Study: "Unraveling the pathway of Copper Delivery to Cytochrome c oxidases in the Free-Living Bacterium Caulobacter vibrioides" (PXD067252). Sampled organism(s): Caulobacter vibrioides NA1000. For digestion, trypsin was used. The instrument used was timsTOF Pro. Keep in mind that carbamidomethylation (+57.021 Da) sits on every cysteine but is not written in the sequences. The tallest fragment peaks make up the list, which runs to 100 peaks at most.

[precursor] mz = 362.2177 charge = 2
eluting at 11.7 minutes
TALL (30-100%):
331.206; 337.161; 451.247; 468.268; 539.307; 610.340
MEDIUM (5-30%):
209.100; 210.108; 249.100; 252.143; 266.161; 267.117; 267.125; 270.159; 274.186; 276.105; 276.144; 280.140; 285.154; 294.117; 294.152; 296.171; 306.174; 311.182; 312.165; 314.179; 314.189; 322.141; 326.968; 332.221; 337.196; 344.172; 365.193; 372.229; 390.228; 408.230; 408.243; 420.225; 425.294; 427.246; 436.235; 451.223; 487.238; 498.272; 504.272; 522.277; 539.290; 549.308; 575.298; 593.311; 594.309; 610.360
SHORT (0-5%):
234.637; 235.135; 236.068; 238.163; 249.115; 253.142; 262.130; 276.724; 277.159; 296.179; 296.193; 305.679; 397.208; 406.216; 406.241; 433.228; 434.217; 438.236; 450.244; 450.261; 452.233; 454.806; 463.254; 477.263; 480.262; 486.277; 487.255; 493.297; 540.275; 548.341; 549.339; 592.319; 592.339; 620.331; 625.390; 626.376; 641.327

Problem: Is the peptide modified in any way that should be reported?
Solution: None to report.

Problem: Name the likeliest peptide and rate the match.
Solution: LAAHGVR (near certain, 99%)

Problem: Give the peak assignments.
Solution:
ion	m/z
y2 +VR	274.186
y3 +G	331.206
y4 +H	468.268
y4^2+	234.637
y5 +A	539.307
y5^2+	270.159
y6 +A	610.340
y6^2+	305.679
b5	450.244
b6 +V	549.308
y3-NH3	314.179
y4-NH3	451.247
y5-NH3	522.277
y6-NH3	593.311
b6-H2O^2+	266.161
internal AAH	280.140
internal AAHG	337.161
internal AHGV	365.193

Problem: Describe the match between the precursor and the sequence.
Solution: The theoretical value, m/z 362.2167, yields a relative error of +2.9 ppm.